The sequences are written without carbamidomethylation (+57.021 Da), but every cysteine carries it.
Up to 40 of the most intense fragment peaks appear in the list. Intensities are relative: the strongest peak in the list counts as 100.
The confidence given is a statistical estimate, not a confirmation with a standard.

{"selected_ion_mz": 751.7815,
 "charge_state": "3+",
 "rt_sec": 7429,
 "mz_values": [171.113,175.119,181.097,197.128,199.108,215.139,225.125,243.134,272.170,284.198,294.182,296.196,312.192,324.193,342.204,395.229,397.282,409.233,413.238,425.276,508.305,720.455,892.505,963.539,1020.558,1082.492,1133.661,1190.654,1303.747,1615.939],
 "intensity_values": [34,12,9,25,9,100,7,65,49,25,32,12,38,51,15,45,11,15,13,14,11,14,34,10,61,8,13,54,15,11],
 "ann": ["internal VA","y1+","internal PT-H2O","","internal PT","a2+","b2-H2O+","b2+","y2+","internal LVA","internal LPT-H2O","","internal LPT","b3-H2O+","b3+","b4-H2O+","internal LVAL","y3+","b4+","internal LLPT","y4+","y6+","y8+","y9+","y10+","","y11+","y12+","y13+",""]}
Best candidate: ELVALLPTLLGLGAGDIVVHPR 0.99
Elemental formula: C104H177N27O28; Matched intensity: 93%; Precursor neutral mass: 2252.323 Da

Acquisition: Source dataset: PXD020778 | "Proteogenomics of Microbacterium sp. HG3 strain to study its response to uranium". organism=Microbacterium sp. Sample conditions: strain: HG3. The protease here was trypsin. Data were collected on Q Exactive HF.